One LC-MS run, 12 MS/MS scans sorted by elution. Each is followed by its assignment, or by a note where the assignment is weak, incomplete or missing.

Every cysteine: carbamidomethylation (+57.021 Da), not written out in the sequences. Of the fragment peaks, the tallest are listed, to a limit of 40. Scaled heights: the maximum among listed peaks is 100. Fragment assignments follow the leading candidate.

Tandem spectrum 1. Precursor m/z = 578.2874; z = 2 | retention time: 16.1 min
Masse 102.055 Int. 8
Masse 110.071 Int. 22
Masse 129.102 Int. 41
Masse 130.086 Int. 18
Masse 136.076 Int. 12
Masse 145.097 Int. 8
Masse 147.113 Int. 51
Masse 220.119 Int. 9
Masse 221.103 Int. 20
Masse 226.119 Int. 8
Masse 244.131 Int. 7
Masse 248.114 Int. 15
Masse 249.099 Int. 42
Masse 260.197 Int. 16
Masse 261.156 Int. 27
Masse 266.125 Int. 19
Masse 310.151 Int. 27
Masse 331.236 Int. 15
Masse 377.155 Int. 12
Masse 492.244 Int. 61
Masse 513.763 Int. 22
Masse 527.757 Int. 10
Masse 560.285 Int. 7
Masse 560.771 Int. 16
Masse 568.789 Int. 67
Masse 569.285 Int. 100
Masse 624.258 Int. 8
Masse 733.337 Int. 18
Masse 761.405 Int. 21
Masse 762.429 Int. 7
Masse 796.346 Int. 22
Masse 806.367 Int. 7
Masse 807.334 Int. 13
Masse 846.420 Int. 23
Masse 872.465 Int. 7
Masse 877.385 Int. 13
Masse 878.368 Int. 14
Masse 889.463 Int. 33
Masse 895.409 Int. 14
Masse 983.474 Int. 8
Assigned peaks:
| m/z | ion |
|---|---|
| 102.06 | immonium E |
| 110.07 | immonium H |
| 129.10 | y1-H2O |
| 130.09 | y1-NH3 |
| 147.11 | y1 |
| 248.11 | b2-H2O |
| 249.10 | b2-NH3 |
| 260.20 | y2 |
| 266.13 | b2 |
| 331.24 | y3 |
| 377.16 | b3-NH3 |
| 513.76 | y9(2+) |
| 568.79 | p-H2O(2+) |
| 569.29 | p-NH3(2+) |
| 761.41 | y7 |
| 807.33 | b7-NH3 |
| 877.39 | b8-H2O |
| 878.37 | b8-NH3 |
| 889.46 | y8 |
Assignment: QHQSDVEALK selected as M+1 [0.90]
Probable second peptide in the scan: TAHLDEEVNK, 2+, precursor 578.29. Ions: y2 261.16, b3 310.15, y6 733.34, b7 796.35, y7 846.42, y8 983.47

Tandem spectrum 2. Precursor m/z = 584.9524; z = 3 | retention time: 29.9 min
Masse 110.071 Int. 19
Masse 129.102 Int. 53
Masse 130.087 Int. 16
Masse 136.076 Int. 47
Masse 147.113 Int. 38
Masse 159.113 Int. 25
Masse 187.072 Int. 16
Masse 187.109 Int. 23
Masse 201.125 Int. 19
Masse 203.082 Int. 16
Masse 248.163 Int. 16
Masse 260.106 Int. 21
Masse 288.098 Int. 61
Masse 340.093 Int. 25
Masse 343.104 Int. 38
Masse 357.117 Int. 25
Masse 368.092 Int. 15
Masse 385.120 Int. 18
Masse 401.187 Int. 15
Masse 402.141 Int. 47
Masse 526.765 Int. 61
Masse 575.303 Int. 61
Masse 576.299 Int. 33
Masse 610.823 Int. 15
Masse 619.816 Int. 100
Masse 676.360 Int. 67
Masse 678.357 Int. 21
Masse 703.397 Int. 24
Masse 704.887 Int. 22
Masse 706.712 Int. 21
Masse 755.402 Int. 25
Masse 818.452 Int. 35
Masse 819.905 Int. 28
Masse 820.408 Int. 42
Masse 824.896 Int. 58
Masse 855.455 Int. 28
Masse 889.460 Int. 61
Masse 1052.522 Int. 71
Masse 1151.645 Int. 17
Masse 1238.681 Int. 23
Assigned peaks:
| m/z | ion |
|---|---|
| 129.10 | y1-H2O |
| 130.09 | y1-NH3 |
| 136.08 | immonium Y |
| 147.11 | y1 |
| 159.11 | int. SV-CO |
| 187.07 | int. AD |
| 187.11 | int. SV |
| 201.13 | int. LS |
| 248.16 | y2 |
| 402.14 | b3 |
| 526.77 | y9(2+) |
| 575.30 | y5 |
| 576.30 | y10(2+) |
| 619.82 | y11(2+) |
| 676.36 | y12(2+) |
| 703.40 | y6 |
| 889.46 | y8 |
| 1052.52 | y9 |
Assignment: [Carbamyl]-N[Deamidated]WGLSVYADKPETTK [0.99]

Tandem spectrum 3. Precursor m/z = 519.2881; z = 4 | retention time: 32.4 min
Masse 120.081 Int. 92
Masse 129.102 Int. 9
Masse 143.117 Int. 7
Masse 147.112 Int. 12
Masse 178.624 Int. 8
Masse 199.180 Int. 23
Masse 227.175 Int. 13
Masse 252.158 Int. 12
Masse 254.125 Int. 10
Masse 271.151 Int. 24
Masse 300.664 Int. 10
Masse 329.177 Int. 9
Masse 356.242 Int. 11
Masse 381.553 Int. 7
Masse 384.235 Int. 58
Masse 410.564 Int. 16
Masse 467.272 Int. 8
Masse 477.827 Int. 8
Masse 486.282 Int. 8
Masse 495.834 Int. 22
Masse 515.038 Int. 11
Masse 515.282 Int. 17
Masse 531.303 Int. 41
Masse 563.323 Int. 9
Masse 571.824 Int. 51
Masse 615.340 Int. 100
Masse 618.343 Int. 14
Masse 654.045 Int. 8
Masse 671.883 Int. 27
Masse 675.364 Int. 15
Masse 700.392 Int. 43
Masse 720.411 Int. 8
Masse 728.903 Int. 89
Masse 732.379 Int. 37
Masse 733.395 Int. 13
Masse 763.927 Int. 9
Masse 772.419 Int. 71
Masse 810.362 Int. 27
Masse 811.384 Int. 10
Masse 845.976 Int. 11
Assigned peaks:
| m/z | ion |
|---|---|
| 120.08 | immonium F |
| 129.10 | y1-H2O |
| 147.11 | y1 |
| 254.13 | b2-NH3 |
| 271.15 | b2 |
| 300.66 | b5-H2O(2+) |
| 329.18 | b6-H2O(2+) |
| 356.24 | a3 |
| 381.55 | y9(3+) |
| 384.24 | b3 |
| 410.56 | y10(3+) |
| 467.27 | y12(3+) |
| 515.04 | p-NH3(4+) |
| 515.28 | b10(2+) |
| 531.30 | b4 |
| 571.82 | y9(2+) |
| 615.34 | b12(2+) |
| 618.34 | b5 |
| 671.88 | y11(2+) |
| 675.36 | b6 |
| 700.39 | y12(2+) |
| 728.90 | y13(2+) |
| 732.38 | b7 |
| 772.42 | y14(2+) |
Assignment: NRIFSGGLSPSLRREAWK [0.99]

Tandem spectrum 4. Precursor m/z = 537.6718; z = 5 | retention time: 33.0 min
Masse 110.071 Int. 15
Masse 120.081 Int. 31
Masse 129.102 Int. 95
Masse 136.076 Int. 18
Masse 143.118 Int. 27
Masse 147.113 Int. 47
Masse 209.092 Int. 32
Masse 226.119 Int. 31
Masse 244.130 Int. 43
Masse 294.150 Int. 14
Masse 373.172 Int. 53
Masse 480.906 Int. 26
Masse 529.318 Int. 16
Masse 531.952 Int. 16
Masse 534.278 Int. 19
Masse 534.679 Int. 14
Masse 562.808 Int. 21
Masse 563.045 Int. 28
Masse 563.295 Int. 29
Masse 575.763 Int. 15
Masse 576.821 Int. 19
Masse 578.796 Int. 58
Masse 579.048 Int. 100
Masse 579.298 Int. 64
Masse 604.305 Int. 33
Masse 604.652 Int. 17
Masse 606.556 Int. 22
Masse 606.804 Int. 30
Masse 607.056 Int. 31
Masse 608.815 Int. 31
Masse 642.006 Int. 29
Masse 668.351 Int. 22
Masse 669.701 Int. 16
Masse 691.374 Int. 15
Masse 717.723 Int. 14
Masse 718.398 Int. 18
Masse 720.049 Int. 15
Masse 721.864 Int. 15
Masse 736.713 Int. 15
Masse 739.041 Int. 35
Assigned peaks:
| m/z | ion |
|---|---|
| 110.07 | immonium H |
| 120.08 | immonium F |
| 129.10 | y1-H2O |
| 136.08 | immonium Y |
| 147.11 | y1 |
| 226.12 | b2-H2O |
| 244.13 | b2 |
| 294.15 | y2 |
| 373.17 | b3 |
| 480.91 | y13(3+) |
| 604.31 | y16(3+) |
| 608.82 | y11(2+) |
| 642.01 | y17(3+) |
| 739.04 | y20(3+) |
Assignment: DKEPGSFIVRDSHSFRGAYGLAM[Oxidation]K [0.90]

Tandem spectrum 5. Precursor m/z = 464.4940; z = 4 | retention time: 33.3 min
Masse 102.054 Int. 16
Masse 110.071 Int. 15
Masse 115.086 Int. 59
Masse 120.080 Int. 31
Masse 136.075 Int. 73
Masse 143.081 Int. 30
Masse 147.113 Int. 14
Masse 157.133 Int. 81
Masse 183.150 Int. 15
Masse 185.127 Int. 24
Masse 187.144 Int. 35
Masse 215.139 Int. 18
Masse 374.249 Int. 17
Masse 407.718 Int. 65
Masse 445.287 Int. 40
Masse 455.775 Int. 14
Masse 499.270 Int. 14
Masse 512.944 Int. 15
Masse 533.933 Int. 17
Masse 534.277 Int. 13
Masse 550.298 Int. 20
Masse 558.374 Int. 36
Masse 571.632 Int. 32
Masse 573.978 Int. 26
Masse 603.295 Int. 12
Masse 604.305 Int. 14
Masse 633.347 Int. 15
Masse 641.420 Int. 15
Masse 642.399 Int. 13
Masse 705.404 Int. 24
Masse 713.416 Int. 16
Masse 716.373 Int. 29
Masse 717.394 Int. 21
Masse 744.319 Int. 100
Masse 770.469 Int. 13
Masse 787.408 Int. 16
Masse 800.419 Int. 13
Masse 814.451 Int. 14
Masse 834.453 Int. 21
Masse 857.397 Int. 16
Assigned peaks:
| m/z | ion |
|---|---|
| 102.05 | immonium E |
| 115.09 | a2 |
| 120.08 | immonium F |
| 136.08 | immonium Y |
| 143.08 | b2 |
| 147.11 | y1 |
| 374.25 | y3 |
| 445.29 | y4 |
| 499.27 | y8(2+) |
| 533.93 | y13(3+) |
| 558.37 | y5 |
| 571.63 | y14(3+) |
| 705.40 | y6 |
| 834.45 | y7 |
Assignment: AAISRDPFYEM[Oxidation]LAARK [0.99]

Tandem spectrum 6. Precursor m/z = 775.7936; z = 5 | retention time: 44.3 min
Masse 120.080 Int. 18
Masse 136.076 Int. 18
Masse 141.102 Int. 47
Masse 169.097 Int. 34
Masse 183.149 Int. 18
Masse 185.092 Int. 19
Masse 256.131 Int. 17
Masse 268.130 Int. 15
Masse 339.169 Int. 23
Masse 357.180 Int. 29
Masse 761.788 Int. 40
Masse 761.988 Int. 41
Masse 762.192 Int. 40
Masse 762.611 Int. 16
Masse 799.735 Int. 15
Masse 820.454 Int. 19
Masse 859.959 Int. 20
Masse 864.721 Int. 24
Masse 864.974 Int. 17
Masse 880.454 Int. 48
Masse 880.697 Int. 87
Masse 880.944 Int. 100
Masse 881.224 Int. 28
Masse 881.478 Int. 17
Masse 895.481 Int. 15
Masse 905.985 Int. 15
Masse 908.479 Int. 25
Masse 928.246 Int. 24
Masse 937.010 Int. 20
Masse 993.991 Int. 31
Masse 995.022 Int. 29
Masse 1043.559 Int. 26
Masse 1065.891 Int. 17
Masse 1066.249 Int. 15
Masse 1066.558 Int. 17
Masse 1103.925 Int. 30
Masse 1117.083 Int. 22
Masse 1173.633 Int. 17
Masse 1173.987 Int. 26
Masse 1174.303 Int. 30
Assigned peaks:
| m/z | ion |
|---|---|
| 120.08 | immonium F |
| 136.08 | immonium Y |
| 141.10 | a2 |
| 169.10 | b2 |
| 256.13 | b3 |
| 339.17 | b4-H2O |
| 357.18 | b4 |
| 880.45 | b25(3+) |
| 993.99 | y18(2+) |
Assignment: APSTPLLTVRGSEGLYM[Oxidation]VNGPPHFTESTVFPRESGK [0.60]; else anything else [0.40]

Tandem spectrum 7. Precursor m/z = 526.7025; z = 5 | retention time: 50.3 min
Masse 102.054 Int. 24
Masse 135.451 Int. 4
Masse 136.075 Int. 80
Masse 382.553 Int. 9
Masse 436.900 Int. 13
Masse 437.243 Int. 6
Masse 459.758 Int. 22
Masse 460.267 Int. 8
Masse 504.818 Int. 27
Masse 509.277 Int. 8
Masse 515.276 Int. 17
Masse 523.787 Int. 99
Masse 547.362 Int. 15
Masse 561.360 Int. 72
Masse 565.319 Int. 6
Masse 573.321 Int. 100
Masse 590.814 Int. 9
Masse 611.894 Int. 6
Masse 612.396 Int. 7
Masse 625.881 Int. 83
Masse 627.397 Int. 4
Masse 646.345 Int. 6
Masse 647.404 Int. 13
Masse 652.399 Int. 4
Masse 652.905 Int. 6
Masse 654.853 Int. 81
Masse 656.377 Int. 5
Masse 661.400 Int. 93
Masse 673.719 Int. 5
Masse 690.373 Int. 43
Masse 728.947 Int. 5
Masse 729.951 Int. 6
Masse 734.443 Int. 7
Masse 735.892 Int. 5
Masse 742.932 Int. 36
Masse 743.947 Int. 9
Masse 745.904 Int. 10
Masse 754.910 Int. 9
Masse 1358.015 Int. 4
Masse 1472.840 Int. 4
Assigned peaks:
| m/z | ion |
|---|---|
| 102.05 | immonium E |
| 136.08 | immonium Y |
| 382.55 | y10(3+) |
| 436.90 | y11(3+) |
| 459.76 | y8(2+) |
| 504.82 | b9(2+) |
| 515.28 | y9-NH3(2+) |
| 523.79 | y9(2+) |
| 561.36 | b10(2+) |
| 573.32 | y10(2+) |
| 625.88 | b11(2+) |
| 646.35 | y11-NH3(2+) |
| 652.40 | b12-H2O(2+) |
| 652.91 | b12-H2O(2+) M+1 |
| 654.85 | y11(2+) |
| 661.40 | b12(2+) |
| 690.37 | y12(2+) |
| 742.93 | b13(2+) |
Assignment: DRLLLIRGALEAYVQSVRSREGK [0.90]

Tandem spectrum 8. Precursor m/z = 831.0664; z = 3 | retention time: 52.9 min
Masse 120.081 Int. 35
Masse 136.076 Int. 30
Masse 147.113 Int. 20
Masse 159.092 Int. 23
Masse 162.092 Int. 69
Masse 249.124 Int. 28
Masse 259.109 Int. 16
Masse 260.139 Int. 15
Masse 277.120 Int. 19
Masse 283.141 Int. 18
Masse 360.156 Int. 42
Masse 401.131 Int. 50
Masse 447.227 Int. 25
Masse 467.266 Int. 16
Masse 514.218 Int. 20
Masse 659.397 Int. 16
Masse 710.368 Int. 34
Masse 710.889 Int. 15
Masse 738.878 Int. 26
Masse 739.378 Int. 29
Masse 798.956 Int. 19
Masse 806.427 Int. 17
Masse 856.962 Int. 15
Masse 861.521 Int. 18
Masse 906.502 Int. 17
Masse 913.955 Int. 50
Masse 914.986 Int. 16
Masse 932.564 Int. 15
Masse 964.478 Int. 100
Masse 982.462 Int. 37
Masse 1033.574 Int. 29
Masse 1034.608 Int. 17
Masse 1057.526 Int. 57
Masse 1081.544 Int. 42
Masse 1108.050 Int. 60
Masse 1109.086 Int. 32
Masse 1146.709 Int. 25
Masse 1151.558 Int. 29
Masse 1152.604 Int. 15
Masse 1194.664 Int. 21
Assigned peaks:
| m/z | ion |
|---|---|
| 120.08 | immonium F |
| 136.08 | immonium Y |
| 147.11 | y1 |
| 159.09 | immonium W |
| 162.09 | a1 |
| 249.12 | a2 |
| 259.11 | b2-H2O |
| 277.12 | b2 |
| 360.16 | b3-H2O |
| 659.40 | y6 |
| 913.96 | y15(2+) |
| 964.48 | y16(2+) |
| 1057.53 | y17(2+) |
| 1108.05 | y18(2+) |
| 1151.56 | y19(2+) |
Assignment: [Acetyl]-FSTWTNTEFRYLEDGGLERK [0.90]

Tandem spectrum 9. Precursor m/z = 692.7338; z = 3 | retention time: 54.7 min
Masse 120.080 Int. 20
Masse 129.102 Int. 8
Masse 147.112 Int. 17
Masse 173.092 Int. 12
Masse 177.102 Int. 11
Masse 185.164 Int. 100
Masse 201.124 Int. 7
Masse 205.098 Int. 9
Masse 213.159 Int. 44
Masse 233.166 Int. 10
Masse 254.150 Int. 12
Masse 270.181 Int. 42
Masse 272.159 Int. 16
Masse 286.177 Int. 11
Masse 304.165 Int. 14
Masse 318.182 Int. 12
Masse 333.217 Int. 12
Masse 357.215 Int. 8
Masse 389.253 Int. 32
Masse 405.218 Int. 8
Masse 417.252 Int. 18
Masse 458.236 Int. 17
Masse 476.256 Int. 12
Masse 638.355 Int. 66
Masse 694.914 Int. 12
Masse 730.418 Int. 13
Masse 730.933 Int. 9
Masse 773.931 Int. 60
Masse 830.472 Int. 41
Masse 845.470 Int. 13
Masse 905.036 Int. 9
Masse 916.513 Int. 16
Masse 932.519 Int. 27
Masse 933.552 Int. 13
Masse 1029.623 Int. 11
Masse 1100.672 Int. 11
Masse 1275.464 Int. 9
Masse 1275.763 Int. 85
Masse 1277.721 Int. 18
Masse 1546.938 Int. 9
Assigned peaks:
| m/z | ion |
|---|---|
| 120.08 | immonium F |
| 129.10 | y1-H2O |
| 147.11 | y1 |
| 177.10 | int. GF-CO |
| 185.16 | a2 |
| 201.12 | int. IS |
| 205.10 | int. GF |
| 213.16 | b2 |
| 254.15 | int. ISA-H2O |
| 270.18 | b3 |
| 272.16 | int. ISA |
| 304.17 | int. VGF |
| 318.18 | int. GFI |
| 333.22 | y3 |
| 389.25 | a4 |
| 417.25 | b4 |
| 638.36 | y11(2+) |
| 730.42 | y13(2+) |
| 773.93 | y14(2+) |
| 830.47 | y15(2+) |
| 932.52 | y17(2+) |
Assignment: LVGFISAIPANIRIYDSVK [0.90]

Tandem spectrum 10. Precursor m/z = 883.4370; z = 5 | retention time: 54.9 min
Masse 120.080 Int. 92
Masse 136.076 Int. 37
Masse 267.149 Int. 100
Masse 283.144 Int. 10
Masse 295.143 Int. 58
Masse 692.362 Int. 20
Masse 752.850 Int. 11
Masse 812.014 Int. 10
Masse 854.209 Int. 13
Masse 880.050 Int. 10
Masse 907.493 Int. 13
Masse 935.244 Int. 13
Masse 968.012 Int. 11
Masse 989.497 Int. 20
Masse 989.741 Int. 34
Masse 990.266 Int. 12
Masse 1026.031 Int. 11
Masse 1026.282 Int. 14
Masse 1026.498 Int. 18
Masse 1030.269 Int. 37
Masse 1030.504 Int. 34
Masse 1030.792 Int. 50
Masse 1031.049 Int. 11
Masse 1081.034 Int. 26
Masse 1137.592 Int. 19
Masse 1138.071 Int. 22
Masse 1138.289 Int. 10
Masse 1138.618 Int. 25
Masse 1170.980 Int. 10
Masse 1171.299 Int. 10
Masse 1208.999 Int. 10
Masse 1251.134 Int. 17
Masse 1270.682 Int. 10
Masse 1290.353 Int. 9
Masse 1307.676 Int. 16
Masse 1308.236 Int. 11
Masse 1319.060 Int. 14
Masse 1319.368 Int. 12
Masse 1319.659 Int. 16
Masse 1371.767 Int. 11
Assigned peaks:
| m/z | ion |
|---|---|
| 120.08 | immonium F |
| 136.08 | immonium Y |
| 267.15 | a2 |
| 295.14 | b2 |
| 692.36 | y6 |
| 1081.03 | y19(2+) |
| 1137.59 | y20(2+) |
| 1251.13 | y22(2+) |
| 1307.68 | y23(2+) |
Assignment: FFYSDQNVDSRDPVQLNLLYVQARDDILNGSHPVSFDK selected as M+1 [0.55]; else anything else [0.45]

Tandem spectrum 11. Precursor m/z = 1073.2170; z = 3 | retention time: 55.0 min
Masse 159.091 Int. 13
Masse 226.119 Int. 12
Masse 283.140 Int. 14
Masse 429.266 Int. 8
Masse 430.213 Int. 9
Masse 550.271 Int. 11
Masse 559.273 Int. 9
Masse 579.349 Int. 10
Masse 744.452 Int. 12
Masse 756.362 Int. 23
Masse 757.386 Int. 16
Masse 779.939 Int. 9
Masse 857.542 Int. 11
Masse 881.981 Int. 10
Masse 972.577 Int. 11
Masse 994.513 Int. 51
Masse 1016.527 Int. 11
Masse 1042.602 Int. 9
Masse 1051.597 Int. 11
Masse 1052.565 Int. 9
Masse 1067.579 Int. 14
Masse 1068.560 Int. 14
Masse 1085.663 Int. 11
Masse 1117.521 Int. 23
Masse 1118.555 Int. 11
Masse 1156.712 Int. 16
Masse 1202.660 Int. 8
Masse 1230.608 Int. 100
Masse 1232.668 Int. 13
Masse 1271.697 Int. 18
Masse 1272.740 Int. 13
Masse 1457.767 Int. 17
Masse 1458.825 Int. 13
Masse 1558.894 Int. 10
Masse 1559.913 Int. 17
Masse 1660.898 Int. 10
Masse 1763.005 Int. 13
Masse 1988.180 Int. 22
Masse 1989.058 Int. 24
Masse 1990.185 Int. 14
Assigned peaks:
| m/z | ion |
|---|---|
| 159.09 | immonium W |
| 226.12 | int. PQ |
| 283.14 | int. PQG |
| 429.27 | y8(2+) |
| 550.27 | b9-H2O(2+) |
| 559.27 | b9(2+) |
| 756.36 | b6 |
| 994.51 | y18(2+) |
| 1117.52 | b9 |
| 1230.61 | b10 |
| 1271.70 | y12 |
| 1457.77 | y13 |
Assignment: DNIRQEPYTLPQGFTWDALDLGDRGVLK [0.60]; else anything else [0.40]

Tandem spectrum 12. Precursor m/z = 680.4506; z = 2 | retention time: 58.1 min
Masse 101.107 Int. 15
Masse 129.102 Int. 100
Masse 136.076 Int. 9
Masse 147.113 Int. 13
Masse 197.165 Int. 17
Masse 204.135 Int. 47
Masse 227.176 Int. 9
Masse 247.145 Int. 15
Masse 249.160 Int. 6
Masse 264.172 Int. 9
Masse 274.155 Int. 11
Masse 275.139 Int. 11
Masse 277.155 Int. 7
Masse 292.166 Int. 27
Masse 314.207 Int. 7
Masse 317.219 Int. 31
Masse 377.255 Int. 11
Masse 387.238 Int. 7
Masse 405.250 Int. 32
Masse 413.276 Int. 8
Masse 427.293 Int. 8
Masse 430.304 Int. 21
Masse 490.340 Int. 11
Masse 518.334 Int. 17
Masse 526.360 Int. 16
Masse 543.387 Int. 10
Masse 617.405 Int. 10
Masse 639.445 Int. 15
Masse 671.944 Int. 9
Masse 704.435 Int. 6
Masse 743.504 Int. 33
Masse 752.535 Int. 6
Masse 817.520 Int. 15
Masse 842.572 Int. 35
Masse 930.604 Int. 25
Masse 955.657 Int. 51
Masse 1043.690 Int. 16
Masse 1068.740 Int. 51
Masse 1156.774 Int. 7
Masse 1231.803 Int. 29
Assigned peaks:
| m/z | ion |
|---|---|
| 101.11 | a1 |
| 129.10 | y1-H2O |
| 136.08 | immonium Y |
| 147.11 | y1 |
| 204.14 | y2 |
| 227.18 | int. IL |
| 249.16 | int. YI-CO |
| 264.17 | a2 |
| 274.16 | b2-H2O |
| 275.14 | b2-NH3 |
| 277.16 | int. YI |
| 292.17 | b2 |
| 314.21 | int. SLI |
| 317.22 | y3 |
| 377.26 | a3 |
| 387.24 | b3-H2O |
| 405.25 | b3 |
| 413.28 | y4-NH3 |
| 427.29 | int. SLIL |
| 430.30 | y4 |
| 490.34 | a4 |
| 518.33 | b4 |
| 526.36 | y5-NH3 |
| 543.39 | y5 |
| 617.41 | b5 |
| 639.45 | y6-NH3 |
| 671.94 | p-NH3(2+) |
| 704.44 | b6 |
| 743.50 | y7 |
| 817.52 | b7 |
| 842.57 | y8 |
| 930.60 | b8 |
| 955.66 | y9 |
| 1043.69 | b9 |
| 1068.74 | y10 |
| 1156.77 | b10 |
| 1231.80 | y11 |
Assignment: KYILVSLILLGK [0.99]

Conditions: The sample material stems from Homo sapiens. Protease for the digest: trypsin. Fragmentation: HCD.